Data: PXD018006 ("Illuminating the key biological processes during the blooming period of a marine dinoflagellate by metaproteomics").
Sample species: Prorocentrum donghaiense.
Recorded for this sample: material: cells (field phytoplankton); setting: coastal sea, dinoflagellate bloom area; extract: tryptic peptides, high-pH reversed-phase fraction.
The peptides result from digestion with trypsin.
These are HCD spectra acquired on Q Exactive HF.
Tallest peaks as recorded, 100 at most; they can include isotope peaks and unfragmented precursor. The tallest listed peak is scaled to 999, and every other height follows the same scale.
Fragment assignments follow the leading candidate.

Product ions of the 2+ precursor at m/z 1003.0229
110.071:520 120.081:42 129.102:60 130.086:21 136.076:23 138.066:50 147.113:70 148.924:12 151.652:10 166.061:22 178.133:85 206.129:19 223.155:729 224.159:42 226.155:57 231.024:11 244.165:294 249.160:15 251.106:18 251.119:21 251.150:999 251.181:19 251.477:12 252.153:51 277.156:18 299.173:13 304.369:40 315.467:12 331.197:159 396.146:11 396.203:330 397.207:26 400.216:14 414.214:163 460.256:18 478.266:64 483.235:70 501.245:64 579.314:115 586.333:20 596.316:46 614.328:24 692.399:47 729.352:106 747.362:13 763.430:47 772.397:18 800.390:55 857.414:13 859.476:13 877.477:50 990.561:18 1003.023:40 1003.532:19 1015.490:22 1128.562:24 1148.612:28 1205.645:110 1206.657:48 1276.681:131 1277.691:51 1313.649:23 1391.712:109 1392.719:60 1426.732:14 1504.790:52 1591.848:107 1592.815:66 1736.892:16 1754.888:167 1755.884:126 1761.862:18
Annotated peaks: 147.113 is y1 +K; 244.165 is y2 +P; 331.197 is y3 +S; 478.266 is y4 +F; 579.314 is y5 +T; 692.399 is y6 +L; 763.430 is y7 +A; 877.477 is y8 +N; 990.561 is y9 +I; 1148.612 is y11 +GT; 1205.645 is y12 +G; 1276.681 is y13 +A; 1391.712 is y14 +D; 1504.790 is y15 +L; 1591.848 is y16 +S; 1754.888 is y17 +Y; 251.150 is b2 +HL; 414.214 is b3 +Y; 501.245 is b4 +S; 614.328 is b5 +L; 729.352 is b6 +D; 800.390 is b7 +A; 857.414 is b8 +G; 1015.490 is b10 +GT; 1128.562 is b11 +I; 1313.649 is b13 +NA; 1426.732 is b14 +L; 1761.862 is b17 +TFS; 129.102 is y1-H2O; 130.086 is y1-NH3; 226.155 is y2-H2O; 460.256 is y4-H2O; 859.476 is y8-H2O; 1736.892 is y17-H2O; 396.203 is b3-H2O; 483.235 is b4-H2O; 596.316 is b5-H2O; 223.155 is a2; 586.333 is a5; 772.397 is a7; 1003.023 is prec++; 249.160 is int. LY-CO; 277.156 is int. LY; 299.173 is int. INA; 400.216 is int. TINA; 110.071 is Imm-H; 120.081 is Imm-F; 136.076 is Imm-Y; 224.159 is a2 isotope; 252.153 is b2 isotope; 397.207 is b3-H2O isotope; 1003.532 is prec++ isotope; 1206.657 is y12 isotope; 1277.691 is y13 isotope; 1392.719 is y14 isotope; 1755.884 is y17 isotope
Candidates, best first: {"HLYSLDAGGTINALTFSPK": 0.99}
Calculated mass: 2004.0316 Da; Precursor error: -0.2 ppm; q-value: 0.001; From protein: Guanine nucleotide-binding protein subunit beta-like protein (PCOR1329_LOCUS7488, A0ABN9Q397); Residues: 253-271; Observed mass: 2004.031 Da; Order taken from the database: H1-L2, G9-T10